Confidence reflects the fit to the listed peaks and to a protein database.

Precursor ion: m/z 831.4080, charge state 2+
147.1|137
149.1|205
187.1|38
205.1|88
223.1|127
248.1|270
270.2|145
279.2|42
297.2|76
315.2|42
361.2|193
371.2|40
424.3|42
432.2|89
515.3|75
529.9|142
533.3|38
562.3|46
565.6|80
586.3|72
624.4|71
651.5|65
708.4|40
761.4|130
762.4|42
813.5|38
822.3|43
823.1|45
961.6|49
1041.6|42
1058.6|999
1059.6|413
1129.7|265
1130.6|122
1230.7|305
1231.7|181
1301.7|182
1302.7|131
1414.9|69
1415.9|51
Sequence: SC(+57.02)LATAPTVHNYATR (0.99)
PTMs: carbamidomethylation on C2 | Formula: C70H112N22O23S | Calculated monoisotopic mass: 1660.7991 Da | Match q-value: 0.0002 | Taxon: Trypanosoma brucei | Observed mass: 1660.801 Da | Stretches of unproven order: S1-C2, T8-V9, N11-R15
Annotation:
147.1|137 = none
149.1|205 = none
187.1|38 = none
205.1|88 = none
223.1|127 = none
248.1|270 = b2
270.2|145 = none
279.2|42 = none
297.2|76 = none
315.2|42 = none
361.2|193 = b3
371.2|40 = none
424.3|42 = none
432.2|89 = b4
515.3|75 = b5-H2O
529.9|142 = y9^2
533.3|38 = b5
562.3|46 = none
565.6|80 = y10^2
586.3|72 = b6-H2O
624.4|71 = y5
651.5|65 = y12^2
708.4|40 = none
761.4|130 = y6
762.4|42 = y6 M+1
813.5|38 = none
822.3|43 = parent-H2O^2
823.1|45 = none
961.6|49 = y8
1041.6|42 = y9-NH3
1058.6|999 = y9
1059.6|413 = y9 M+1
1129.7|265 = y10
1130.6|122 = y10 M+1
1230.7|305 = y11
1231.7|181 = y11 M+1
1301.7|182 = y12
1302.7|131 = y12 M+1
1414.9|69 = y13
1415.9|51 = y13 M+1

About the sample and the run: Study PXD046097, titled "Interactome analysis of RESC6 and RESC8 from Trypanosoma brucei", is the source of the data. The material is from Trypanosoma brucei. Recorded for this sample: strain: procyclic form 29-13; material: mitochondrial extract; extract: streptavidin pulldown of biotinylated proteins; genotype: RESC6-TurboID, RESC14 RNAi. Peptides were produced with trypsin as the protease. Spectra from Orbitrap Fusion Lumos, fragmentation method HCD. Low-resolution MS/MS; allow 0.5 m/z on fragment masses.